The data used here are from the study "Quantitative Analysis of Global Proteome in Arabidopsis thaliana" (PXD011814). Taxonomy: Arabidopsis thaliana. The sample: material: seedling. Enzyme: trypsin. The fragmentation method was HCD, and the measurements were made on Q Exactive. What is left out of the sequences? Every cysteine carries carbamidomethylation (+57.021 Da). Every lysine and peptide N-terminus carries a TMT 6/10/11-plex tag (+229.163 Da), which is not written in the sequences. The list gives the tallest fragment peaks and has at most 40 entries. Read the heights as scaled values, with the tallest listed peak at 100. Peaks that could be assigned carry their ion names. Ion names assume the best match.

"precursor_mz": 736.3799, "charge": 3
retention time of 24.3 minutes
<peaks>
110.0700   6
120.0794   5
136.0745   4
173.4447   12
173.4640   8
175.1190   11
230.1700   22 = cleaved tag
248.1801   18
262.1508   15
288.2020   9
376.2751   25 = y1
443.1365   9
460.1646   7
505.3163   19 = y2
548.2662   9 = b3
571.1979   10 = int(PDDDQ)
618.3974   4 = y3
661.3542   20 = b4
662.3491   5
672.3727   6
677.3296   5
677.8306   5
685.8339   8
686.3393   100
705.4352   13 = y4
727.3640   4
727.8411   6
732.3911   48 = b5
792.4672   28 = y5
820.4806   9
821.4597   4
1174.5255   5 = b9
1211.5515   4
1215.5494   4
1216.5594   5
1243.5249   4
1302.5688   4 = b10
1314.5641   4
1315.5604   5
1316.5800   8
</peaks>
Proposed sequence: CSAIAPDDDQISSLEK
Est. probability: 99%
Formula: C87[13C]8H157N21[15N]2O34S; Precursor error: -0.7 ppm; Share of listed intensity explained: 42%; Backbone bonds with an ion: 10 of 15; Precursor neutral mass: 2206.118 Da